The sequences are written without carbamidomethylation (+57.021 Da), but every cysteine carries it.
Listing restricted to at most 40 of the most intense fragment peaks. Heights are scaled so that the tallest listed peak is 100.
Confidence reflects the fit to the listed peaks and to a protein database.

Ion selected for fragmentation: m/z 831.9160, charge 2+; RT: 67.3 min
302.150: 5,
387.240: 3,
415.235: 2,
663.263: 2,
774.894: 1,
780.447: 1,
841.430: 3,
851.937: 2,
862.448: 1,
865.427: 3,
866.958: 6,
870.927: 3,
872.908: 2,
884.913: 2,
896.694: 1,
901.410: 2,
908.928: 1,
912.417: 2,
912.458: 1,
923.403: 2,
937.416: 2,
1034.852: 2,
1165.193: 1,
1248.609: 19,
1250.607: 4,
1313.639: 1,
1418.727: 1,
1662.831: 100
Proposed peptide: IMGLPDQMEMGTLVK
Conf.: 60%
Annotated peaks:
302.150: 5 [b3],
387.240: 3 [a4],
415.235: 2 [b4],
663.263: 2 [none],
774.894: 1 [none],
780.447: 1 [none],
841.430: 3 [none],
851.937: 2 [none],
862.448: 1 [none],
865.427: 3 [none],
866.958: 6 [none],
870.927: 3 [none],
872.908: 2 [none],
884.913: 2 [none],
896.694: 1 [none],
901.410: 2 [none],
908.928: 1 [none],
912.417: 2 [none],
912.458: 1 [none],
923.403: 2 [none],
937.416: 2 [none],
1034.852: 2 [none],
1165.193: 1 [none],
1248.609: 19 [y11],
1250.607: 4 [none],
1313.639: 1 [none],
1418.727: 1 [y13],
1662.831: 100 [precursor]

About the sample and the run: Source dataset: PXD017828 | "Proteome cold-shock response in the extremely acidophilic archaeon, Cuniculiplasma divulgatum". Sample species: Cuniculiplasma divulgatum. The study asks how the acidophilic archaeon Cuniculiplasma divulgatum responds to a short cold shock. Triplicate exponential cultures grown at 37 °C were split; one half was placed at 0 °C for 3 h while the other half stayed at 37 °C, and intracellular proteomes were compared by label-free quantification. Protease: trypsin.